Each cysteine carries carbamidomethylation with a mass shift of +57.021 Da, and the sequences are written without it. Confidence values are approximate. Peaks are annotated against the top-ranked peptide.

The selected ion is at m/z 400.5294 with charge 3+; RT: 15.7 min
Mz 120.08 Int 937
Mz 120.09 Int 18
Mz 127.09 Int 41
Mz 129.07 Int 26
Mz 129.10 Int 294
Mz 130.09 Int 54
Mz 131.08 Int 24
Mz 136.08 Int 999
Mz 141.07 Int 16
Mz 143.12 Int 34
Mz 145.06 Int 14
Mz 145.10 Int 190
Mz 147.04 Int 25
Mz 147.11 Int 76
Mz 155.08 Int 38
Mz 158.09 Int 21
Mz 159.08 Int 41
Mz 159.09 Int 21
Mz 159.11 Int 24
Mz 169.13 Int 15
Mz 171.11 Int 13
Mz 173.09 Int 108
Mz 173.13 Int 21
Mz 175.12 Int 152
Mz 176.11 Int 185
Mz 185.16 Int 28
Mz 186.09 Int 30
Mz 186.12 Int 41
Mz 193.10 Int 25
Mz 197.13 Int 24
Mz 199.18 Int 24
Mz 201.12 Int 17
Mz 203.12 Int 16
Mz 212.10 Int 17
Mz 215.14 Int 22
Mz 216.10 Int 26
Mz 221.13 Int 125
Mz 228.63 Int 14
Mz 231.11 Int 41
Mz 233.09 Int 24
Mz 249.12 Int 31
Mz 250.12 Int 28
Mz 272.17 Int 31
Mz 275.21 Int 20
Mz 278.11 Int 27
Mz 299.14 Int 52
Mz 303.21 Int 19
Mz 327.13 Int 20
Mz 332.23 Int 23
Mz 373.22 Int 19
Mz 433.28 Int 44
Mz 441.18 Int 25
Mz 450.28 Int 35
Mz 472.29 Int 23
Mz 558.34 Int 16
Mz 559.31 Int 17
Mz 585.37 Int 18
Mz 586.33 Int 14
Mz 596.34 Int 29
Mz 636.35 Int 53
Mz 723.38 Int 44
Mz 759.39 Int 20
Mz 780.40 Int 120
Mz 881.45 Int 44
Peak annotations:
147.11  y1
275.21  y2
332.23  y3
433.28  y4
596.34  y5
759.39  y6
327.13  b2
441.18  b3
129.10  y1-H2O
130.09  y1-NH3
299.14  a2
136.08  Imm-Y
Proposed peptide: YYNYYTGKK
Conf.: very strong
Precursor mass error: +0.4 ppm; Intensity explained: 36%; Bonds covered: 7 of 8; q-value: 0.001; Observed mass: 1198.566 Da
Further peaks fit a co-eluting peptide: FTATGSGEFKR (3+, m/z 400.87): y1 175.12, b2 249.12, y2 303.21, y3 450.28, y5 636.35, y6 723.38, y7 780.40, y8 881.45

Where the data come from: Peptides were produced with trypsin as the protease. The spectra come from Q Exactive HF, and fragmentation was by HCD.